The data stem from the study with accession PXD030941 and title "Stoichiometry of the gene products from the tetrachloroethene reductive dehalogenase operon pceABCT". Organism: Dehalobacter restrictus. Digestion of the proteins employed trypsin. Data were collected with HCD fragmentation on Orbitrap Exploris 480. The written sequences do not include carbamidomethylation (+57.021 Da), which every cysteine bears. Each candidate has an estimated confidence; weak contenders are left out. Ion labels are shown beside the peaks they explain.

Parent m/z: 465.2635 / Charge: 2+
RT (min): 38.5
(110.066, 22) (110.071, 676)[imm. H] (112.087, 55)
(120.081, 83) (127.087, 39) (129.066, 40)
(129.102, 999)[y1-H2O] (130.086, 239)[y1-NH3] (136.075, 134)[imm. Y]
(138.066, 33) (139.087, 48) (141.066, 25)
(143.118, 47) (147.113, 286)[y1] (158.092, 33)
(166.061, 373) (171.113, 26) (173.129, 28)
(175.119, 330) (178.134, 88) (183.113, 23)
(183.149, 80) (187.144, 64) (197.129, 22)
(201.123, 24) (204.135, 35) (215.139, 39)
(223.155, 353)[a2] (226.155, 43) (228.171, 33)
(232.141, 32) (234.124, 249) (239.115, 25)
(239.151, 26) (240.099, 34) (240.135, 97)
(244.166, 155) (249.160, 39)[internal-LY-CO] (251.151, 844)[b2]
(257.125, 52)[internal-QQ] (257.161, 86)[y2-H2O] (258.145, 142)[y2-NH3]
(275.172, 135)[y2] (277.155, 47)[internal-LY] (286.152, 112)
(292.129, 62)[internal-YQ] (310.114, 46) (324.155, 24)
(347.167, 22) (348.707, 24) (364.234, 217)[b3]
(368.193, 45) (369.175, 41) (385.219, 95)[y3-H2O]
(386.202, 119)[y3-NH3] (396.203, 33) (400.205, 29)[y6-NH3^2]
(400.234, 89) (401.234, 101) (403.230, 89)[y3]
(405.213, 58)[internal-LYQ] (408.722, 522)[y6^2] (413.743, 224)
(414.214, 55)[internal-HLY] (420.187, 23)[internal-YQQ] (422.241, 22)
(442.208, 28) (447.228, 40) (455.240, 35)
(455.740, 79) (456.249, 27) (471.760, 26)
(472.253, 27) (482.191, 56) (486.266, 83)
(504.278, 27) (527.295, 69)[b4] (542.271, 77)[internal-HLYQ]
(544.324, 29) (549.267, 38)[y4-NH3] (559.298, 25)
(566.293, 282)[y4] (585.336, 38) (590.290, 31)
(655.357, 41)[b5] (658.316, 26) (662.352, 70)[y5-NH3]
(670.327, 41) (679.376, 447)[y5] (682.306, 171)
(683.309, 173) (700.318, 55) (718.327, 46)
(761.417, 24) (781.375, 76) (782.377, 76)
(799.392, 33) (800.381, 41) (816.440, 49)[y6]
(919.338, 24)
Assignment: LHLYQQK 98%
Modifications: none
Molecular formula: C43H68N12O11
Calculated mass: 928.5131 Da
Error: -0.6 ppm
Share of listed intensity explained: 59%
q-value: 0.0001
Precursor neutral mass: 928.512 Da
Order not shown by the fragments: none